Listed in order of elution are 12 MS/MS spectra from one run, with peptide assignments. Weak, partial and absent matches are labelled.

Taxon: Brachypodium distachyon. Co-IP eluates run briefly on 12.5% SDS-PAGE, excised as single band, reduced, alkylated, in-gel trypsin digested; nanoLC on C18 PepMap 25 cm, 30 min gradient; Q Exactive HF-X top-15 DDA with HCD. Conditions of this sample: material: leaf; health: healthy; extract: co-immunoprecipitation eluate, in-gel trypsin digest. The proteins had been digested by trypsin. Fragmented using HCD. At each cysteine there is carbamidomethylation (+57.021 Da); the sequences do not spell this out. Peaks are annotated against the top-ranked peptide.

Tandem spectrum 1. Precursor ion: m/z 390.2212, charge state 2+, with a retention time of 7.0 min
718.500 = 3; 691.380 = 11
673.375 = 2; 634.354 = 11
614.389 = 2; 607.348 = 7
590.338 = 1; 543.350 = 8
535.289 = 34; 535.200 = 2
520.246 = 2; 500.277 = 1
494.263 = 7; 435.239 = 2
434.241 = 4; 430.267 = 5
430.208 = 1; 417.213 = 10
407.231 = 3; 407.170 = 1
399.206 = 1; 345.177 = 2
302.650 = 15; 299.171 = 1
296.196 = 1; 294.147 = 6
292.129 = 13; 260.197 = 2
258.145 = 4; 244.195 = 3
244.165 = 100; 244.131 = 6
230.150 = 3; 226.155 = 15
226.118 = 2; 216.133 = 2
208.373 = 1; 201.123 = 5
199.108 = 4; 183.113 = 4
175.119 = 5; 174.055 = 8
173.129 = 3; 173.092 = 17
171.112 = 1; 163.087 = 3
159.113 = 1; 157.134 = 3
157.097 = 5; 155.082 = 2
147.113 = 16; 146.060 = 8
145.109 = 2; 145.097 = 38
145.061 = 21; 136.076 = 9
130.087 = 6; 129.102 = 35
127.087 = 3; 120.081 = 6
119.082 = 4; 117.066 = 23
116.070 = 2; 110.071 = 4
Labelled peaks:
147.113  y1
294.147  y2
407.231  y3
494.263  y4
607.348  y5
173.092  b2
129.102  y1-18
130.087  y1-17
230.150  y2-64
430.267  y4-64
543.350  y5-64
614.389  y6-64
155.082  b2-18
145.097  a2
Call: TALSLM[+15.9949]K
Reliability: fairly high

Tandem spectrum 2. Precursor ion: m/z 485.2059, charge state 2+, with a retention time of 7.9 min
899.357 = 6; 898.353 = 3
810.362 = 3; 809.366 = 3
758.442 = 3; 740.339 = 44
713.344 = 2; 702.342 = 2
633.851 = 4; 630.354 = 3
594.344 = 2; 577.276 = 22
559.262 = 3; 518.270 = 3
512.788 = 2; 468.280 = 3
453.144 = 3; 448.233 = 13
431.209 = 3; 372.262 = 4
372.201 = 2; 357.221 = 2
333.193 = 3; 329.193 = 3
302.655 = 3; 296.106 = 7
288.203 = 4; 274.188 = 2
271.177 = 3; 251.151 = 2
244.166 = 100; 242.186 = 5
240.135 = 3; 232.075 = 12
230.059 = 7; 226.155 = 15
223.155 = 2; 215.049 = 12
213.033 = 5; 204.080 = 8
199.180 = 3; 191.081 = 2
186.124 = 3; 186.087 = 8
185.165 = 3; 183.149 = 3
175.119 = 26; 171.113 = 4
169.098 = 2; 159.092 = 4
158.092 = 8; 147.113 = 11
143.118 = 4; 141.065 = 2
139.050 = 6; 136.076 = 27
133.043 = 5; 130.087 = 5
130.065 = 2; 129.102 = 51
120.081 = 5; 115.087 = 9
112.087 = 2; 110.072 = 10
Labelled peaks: none made
Call: unassigned

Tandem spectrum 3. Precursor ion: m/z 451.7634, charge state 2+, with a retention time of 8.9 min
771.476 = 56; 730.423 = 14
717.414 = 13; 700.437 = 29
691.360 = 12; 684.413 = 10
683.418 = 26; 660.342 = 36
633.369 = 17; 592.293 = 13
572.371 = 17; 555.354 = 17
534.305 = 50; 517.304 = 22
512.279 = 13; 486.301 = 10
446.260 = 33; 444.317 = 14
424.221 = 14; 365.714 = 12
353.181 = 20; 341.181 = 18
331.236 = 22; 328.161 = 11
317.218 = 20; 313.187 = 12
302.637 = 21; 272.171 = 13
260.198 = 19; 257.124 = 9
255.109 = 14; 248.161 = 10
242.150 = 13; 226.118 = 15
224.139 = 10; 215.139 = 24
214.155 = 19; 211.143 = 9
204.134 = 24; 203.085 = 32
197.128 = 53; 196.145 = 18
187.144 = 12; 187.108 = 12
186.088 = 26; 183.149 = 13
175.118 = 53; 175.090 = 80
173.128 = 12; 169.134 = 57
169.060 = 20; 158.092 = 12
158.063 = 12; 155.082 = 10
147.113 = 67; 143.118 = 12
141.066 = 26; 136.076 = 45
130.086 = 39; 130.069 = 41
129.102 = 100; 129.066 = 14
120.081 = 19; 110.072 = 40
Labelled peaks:
147.113  y1
260.198  y2
331.236  y3
444.317  y4
572.371  y5
700.437  y6
771.476  y7
203.085  b2
129.102  y1-18
130.086  y1-17
555.354  y5-17
683.418  y6-17
175.090  a2
313.187  internal QLA
328.161  internal AQQ
Call: MAQQLALK
Reliability: high

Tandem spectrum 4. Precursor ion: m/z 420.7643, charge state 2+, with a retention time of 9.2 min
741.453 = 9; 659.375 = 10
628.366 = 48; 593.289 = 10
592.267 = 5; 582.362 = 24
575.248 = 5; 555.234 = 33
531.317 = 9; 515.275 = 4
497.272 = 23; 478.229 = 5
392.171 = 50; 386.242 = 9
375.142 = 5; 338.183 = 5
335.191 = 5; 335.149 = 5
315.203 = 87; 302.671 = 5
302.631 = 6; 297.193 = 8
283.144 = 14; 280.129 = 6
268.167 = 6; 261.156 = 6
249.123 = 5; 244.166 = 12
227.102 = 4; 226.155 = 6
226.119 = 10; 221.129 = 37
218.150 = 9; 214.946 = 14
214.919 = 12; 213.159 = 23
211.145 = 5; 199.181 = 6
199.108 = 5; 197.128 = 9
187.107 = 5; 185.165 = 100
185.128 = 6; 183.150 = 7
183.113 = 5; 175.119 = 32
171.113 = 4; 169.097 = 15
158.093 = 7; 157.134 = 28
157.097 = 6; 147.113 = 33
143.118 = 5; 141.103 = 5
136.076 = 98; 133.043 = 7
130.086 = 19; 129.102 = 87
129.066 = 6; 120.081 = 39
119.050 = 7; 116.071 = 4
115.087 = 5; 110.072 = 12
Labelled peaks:
147.113  y1
218.150  y2
386.242  y4
628.366  y6
213.159  b2
129.102  y1-18
130.086  y1-17
497.272  y5-18
185.165  a2
Call: IVLEPAAK
Reliability: medium
Could also be: IVLEAPAK (very low)

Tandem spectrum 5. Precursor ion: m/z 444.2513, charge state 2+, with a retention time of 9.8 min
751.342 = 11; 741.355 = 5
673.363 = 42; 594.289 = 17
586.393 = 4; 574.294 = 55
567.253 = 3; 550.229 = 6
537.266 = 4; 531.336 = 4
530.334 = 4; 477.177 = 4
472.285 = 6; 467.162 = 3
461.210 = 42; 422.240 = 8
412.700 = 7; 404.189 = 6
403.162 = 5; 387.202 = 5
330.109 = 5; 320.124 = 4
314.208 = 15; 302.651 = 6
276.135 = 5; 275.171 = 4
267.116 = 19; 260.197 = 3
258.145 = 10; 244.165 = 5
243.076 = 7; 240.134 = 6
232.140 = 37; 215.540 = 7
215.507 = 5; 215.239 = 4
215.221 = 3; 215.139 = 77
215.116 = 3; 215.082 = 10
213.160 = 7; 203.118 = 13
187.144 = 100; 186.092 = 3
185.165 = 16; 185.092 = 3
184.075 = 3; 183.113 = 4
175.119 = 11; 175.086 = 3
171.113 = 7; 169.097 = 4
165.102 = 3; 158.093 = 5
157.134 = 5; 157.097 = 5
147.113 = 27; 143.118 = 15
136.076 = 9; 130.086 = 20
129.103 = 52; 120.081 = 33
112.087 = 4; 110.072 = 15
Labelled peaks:
175.119  y1
232.140  y2
404.189  y4
461.210  y5
574.294  y6
673.363  y7
215.139  b2
314.208  b3
158.093  y1-17
215.116  y2-17
187.144  a2
143.118  internal LG-28
171.113  internal LG
185.165  internal LV-28
213.160  internal LV
112.087  imm. R-17
Call: TLVLGGDGR
Reliability: high
Apparently also in the isolation window: M[+15.9949]FGDFQK/2 at m/z 444.70, with y1 147.113, y2 275.171, y3 422.240, b4 467.162, y4 537.266, y5 594.289, y6 741.355

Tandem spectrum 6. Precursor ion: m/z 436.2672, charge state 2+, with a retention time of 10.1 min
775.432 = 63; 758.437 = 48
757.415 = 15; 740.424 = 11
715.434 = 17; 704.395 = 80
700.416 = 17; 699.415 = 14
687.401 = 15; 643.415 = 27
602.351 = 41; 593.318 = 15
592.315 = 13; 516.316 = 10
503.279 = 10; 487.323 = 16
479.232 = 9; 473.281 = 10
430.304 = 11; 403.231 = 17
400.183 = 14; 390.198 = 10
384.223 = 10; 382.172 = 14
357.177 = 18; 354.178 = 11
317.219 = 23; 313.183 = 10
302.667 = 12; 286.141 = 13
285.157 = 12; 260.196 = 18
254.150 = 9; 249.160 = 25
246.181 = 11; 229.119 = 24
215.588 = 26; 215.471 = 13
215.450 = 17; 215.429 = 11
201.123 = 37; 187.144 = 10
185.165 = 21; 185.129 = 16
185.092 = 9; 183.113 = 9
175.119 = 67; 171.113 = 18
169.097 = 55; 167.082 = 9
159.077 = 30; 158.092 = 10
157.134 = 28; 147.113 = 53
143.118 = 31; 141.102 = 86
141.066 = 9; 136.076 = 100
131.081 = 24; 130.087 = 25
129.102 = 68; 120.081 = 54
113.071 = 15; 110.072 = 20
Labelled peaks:
147.113  y1
260.196  y2
487.323  y4
687.401  y6
758.437  y7
185.129  b2
129.102  y1-18
130.087  y1-17
740.424  y7-18
157.134  a2
Call: LAAENLLK
Reliability: medium

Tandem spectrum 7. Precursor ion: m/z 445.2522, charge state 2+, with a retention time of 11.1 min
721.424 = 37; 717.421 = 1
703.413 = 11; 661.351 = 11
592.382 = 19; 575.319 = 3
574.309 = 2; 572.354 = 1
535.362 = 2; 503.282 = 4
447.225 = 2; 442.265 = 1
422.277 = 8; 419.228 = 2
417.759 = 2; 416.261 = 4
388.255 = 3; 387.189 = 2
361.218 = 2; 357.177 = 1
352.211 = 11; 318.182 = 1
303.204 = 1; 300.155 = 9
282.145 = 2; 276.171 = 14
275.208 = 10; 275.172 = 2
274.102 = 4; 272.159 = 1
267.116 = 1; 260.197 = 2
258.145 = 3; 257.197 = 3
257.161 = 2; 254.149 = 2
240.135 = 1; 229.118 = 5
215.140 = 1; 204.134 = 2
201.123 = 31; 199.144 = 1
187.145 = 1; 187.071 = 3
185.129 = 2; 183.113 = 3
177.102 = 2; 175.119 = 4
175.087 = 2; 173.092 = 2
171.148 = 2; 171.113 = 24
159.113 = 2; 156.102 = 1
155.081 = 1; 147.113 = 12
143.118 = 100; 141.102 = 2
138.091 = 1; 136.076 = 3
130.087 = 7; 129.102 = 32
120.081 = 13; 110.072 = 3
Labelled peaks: none made
Call: no peptide assigned

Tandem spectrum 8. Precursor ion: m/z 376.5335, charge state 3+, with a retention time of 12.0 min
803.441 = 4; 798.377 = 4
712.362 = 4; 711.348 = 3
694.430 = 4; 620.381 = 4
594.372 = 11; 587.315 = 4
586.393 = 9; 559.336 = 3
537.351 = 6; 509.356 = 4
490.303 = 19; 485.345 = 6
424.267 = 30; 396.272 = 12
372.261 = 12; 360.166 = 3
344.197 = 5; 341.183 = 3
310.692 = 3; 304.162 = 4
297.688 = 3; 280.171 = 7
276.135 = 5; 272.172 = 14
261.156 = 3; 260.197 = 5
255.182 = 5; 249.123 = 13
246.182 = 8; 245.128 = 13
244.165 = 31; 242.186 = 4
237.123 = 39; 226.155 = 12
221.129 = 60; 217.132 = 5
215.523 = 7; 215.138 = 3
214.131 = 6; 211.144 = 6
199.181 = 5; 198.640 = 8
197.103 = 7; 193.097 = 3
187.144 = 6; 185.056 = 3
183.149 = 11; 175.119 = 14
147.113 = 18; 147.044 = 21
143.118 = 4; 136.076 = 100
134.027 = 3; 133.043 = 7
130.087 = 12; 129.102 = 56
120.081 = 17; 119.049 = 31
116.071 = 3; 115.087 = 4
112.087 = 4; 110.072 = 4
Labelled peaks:
147.113  y1
260.197  y2
261.156  y4^2
620.381  y5
310.692  y5^2
129.102  y1-18
130.087  y1-17
242.186  y2-18
110.072  imm. H
120.081  imm. F
Call: [+42.0106]-GSSPHVNFLK
Reliability: low
Apparently also in the isolation window: YGRPLLGCTIKPK/4 at m/z 376.47, with y2 244.165, y3 372.261, y4 485.345, y5 586.393, y7 803.441

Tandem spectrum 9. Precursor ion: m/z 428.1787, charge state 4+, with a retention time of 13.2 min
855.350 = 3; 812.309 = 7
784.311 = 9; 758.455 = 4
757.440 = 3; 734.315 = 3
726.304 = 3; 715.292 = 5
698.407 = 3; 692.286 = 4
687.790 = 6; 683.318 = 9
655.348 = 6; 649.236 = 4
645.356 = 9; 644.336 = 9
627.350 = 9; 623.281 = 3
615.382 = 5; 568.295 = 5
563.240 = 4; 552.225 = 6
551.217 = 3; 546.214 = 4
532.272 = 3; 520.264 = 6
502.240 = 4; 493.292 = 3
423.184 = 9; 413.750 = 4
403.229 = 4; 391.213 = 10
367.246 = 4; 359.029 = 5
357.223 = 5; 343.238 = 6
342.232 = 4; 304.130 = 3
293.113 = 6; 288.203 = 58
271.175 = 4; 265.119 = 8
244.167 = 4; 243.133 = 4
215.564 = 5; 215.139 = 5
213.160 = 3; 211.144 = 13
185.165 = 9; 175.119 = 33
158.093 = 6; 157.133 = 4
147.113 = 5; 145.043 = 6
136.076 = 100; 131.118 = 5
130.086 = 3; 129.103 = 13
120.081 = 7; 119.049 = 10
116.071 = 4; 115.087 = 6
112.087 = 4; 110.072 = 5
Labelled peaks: none made
Call: unidentified

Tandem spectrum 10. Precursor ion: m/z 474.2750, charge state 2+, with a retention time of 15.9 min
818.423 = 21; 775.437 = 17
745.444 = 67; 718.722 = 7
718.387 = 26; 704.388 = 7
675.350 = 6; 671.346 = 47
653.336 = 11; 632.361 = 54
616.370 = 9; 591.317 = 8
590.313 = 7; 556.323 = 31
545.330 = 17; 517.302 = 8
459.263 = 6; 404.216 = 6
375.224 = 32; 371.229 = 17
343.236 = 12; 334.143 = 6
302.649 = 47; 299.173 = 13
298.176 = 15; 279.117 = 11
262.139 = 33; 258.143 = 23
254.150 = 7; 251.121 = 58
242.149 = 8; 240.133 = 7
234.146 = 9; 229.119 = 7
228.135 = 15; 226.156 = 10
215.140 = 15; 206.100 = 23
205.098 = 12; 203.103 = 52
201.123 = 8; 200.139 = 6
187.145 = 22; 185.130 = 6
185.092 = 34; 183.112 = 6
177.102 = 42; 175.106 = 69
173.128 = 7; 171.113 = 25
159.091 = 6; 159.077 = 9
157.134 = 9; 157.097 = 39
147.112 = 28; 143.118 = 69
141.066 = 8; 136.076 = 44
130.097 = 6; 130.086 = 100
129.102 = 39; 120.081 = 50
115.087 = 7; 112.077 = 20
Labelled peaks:
147.112  y1
262.139  y2
375.224  y3
545.330  y5
632.361  y6
745.444  y7
203.103  b2
129.102  y1-18
130.086  y1-17
185.092  b2-18
298.176  b3-18
175.106  a2
240.133  internal LSG-18
258.143  internal LSG
371.229  internal LSGI
Call: TTLSGIIDK
Reliability: fairly high

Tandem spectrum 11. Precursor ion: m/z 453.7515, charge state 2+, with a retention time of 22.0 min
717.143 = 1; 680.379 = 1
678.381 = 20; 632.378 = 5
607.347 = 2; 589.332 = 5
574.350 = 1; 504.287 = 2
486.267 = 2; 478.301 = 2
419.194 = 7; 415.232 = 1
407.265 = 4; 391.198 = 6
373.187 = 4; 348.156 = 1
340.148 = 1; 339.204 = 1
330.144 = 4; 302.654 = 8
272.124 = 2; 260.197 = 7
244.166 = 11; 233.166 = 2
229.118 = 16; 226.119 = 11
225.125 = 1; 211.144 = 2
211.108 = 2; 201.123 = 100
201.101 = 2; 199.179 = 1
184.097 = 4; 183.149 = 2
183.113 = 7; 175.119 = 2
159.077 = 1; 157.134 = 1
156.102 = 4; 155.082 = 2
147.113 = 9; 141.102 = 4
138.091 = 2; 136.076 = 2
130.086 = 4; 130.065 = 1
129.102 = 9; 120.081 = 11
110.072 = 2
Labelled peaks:
147.113  y1
478.301  y4
607.347  y5
678.381  y6
229.118  b2
129.102  y1-18
130.086  y1-17
589.332  y5-18
211.108  b2-18
201.123  a2
120.081  imm. F
Call: DLAELAFK
Reliability: medium

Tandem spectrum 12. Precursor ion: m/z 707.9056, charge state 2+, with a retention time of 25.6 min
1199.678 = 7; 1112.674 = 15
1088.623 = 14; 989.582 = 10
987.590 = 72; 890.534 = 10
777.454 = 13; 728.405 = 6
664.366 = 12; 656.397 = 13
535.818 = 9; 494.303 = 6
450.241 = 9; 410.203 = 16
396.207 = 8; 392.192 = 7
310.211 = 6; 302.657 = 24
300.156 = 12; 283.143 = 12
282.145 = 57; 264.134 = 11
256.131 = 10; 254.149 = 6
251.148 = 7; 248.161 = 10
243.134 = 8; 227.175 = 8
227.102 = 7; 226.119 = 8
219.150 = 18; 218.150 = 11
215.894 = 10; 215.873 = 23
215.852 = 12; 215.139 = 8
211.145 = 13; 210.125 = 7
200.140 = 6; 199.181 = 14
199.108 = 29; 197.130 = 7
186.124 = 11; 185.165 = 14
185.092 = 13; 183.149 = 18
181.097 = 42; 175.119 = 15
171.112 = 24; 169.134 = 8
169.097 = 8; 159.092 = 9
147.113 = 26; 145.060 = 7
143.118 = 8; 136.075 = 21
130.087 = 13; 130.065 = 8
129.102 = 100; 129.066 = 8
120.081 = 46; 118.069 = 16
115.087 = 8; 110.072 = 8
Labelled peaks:
147.113  y1
248.161  y2
450.241  y4
664.366  y6
777.454  y7
890.534  y8
987.590  y9
494.303  y9^2
129.066  b2
226.119  b3
129.102  y1-18
130.087  y1-17
535.818  y10-18^2
410.203  b5-18
282.145  internal PTT-18
300.156  internal PTT
Call: GAPTTPLITIAMTK
Reliability: high